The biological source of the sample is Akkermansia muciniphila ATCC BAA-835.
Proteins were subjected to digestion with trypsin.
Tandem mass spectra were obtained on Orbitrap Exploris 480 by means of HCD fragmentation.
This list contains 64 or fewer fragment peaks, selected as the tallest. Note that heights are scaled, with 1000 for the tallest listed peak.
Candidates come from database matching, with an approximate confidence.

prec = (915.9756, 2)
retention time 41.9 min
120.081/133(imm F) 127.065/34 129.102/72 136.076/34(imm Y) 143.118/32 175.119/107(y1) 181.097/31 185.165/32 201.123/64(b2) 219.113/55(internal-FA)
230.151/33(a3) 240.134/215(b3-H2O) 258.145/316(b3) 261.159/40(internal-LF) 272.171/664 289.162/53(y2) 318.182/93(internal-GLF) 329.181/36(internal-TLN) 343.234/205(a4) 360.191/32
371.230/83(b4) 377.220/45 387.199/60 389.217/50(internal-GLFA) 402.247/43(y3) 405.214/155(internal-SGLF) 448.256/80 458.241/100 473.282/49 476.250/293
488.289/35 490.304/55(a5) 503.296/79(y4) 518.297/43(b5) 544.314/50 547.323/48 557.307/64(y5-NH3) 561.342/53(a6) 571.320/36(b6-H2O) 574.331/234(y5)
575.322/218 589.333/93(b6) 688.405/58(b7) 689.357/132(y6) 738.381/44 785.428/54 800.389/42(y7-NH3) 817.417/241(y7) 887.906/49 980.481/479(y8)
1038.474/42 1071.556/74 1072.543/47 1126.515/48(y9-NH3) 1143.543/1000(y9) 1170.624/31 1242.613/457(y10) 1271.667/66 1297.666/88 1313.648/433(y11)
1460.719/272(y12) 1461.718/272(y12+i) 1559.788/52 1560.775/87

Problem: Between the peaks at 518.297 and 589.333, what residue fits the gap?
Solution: They sit 71.036 apart, and that matches alanine (A) (residue mass 71.037).

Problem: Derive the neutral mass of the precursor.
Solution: First m/z − 1.00728, then × 2: 1829.937 Da.

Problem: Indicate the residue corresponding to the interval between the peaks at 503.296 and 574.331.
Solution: Gap: 71.035 | Match: alanine (A) | Residue mass: 71.037

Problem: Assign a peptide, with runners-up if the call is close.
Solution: ISGLFAVYYQDATLNR (confidence 99%)
Another precursor seems to contribute: FDPTVTVSFHLTVDPR (2+), giving 272.171 y2, 387.199 y3, 1071.556 y9, 1170.624 y10, 1271.667 y11